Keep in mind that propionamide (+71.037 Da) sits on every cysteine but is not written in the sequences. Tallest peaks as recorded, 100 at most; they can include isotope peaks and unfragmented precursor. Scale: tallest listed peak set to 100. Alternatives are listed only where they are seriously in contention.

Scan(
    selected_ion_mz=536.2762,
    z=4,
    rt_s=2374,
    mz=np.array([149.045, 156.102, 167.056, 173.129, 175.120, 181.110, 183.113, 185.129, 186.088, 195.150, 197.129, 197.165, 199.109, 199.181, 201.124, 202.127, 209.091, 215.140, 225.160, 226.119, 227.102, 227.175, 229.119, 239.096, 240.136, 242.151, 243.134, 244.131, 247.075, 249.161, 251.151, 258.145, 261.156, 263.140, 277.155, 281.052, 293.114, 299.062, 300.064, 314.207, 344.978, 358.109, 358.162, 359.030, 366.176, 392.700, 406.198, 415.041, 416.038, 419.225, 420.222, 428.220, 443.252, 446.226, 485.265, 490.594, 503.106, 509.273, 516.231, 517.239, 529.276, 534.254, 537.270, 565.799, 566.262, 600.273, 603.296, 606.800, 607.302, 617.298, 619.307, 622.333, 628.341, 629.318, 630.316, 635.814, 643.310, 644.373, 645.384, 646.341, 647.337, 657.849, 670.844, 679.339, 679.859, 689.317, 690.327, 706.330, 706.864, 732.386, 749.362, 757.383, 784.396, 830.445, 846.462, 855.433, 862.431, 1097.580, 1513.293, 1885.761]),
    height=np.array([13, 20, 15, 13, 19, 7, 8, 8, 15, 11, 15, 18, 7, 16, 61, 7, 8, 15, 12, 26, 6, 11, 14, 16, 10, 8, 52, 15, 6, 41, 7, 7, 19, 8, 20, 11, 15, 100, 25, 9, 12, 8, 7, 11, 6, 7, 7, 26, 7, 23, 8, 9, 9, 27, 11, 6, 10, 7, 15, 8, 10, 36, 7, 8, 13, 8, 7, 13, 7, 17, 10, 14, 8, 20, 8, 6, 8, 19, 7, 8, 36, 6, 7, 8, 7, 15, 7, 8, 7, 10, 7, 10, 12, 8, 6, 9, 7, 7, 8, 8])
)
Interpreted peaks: 261.16 y2, 419.23 y4, 534.25 y5, 647.34 y6, 784.40 y7, 392.70 y7²⁺, 855.43 y8, 428.22 y8²⁺, 606.80 y11²⁺, 670.84 y12²⁺, 485.27 y13³⁺, 314.21 b2, 443.25 b3, 689.32 b5, 862.43 b14²⁺, 244.13 y2-NH3, 629.32 y6-H2O, 635.81 b10-NH3²⁺, 173.13 a1, 358.16 int. DLE, 366.18 int. HID, 607.30 y11²⁺+i, 630.32 y6-H2O+i
Ranked matches:
1. K[Lactyl]LEMDLKDLEAHIDSANK: 75%

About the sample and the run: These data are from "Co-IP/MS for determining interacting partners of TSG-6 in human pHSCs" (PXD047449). organism=Homo sapiens. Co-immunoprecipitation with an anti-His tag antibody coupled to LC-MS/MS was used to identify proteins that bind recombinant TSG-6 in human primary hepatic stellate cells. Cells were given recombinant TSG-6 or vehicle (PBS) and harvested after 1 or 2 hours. The sample: material: primary hepatic stellate cells; treatment: vehicle (PBS); time: 1 h; extract: anti-His tag co-immunoprecipitation. Digested with trypsin. Fragmentation by HCD; spectra measured on Orbitrap Fusion.